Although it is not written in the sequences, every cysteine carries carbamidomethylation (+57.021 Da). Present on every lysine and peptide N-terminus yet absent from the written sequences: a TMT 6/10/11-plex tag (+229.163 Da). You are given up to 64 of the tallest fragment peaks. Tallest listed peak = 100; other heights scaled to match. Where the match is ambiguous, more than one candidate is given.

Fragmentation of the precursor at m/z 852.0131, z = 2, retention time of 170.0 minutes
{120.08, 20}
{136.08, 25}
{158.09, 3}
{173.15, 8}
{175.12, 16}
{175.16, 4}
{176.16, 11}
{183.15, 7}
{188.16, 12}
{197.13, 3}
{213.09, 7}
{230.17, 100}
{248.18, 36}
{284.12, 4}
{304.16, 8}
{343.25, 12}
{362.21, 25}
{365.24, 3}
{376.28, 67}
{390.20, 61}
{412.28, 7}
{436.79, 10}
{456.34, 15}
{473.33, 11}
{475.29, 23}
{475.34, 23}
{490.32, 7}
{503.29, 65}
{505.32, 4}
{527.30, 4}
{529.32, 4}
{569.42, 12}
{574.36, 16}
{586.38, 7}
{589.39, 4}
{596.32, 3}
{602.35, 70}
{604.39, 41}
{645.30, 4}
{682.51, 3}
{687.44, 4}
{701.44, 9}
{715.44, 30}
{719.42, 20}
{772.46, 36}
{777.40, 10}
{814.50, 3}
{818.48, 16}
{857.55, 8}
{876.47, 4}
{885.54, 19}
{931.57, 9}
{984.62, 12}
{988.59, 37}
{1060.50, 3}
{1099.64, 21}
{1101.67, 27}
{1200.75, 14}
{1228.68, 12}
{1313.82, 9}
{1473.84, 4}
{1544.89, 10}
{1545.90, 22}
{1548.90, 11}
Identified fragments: 230.17 intact tag, 362.21 a1+, 376.28 y1+, 390.20 b1+, 475.29 a2+, 475.34 y2+, 503.29 b2+, 574.36 a3+, 586.38 y3-H2O+, 602.35 b3+, 604.39 y3+, 687.44 a4+, 715.44 b4+, 719.42 y4+, 772.46 b5+, 818.48 y5+, 857.55 a6+, 885.54 b6+, 931.57 y6+, 984.62 b7+, 988.59 y7+, 1099.64 b8+, 1101.67 y8+, 1200.75 y9+, 1228.68 b9+, 1313.82 y10+
Top hit: CLVLGLVDEVK (very strong, 99%)
Molecular formula: C71[13C]8H137N15[15N]2O21S
Calculated mass: 1702.0105 Da
Mass error: +0.7 ppm
Bond coverage: 10 of 10
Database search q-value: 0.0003

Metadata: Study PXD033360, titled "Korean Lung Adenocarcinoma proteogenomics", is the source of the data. The analysed material came from Homo sapiens. Digestion was done with trypsin. MS instrument: Q Exactive | fragmentation: HCD.